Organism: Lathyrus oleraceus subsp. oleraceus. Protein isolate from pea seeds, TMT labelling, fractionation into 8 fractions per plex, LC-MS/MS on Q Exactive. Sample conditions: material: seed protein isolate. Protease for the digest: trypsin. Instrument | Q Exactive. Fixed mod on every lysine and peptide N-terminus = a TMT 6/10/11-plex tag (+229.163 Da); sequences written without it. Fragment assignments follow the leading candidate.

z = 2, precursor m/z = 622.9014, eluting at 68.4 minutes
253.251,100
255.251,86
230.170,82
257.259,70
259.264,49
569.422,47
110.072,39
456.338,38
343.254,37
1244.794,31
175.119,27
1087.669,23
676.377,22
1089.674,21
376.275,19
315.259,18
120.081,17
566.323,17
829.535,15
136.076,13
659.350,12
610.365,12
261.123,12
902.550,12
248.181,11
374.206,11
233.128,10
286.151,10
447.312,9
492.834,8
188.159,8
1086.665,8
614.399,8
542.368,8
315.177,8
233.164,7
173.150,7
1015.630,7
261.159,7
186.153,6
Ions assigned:
mz,ion
175.119,y1
676.377,y5
902.550,y7
343.254,b1
456.338,b2
569.422,b3
829.535,b5
286.151,y2-NH3
659.350,y5-NH3
315.259,a1
1244.794,p
374.206,internal LPY
136.076,Y immonium
230.170,cleaved tag
Possible peptides: {"LLLPYLQR": 0.99}
Mods: only the fixed ones | Elemental formula: C57[13C]4H102N13[15N]O13 | Calculated monoisotopic mass: 1243.7855 Da | Precursor mass error: +2.2 ppm | Bonds covered: 5 of 7 | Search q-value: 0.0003 | Source protein: Uncharacterized protein (KIW84_020264, A0A9D4Y569) | Protein positions: 10-17 | Protein's organism: Pisum sativum | Measured neutral mass: 1243.788 Da | Order not shown by the fragments: P4-Y5, L6-Q7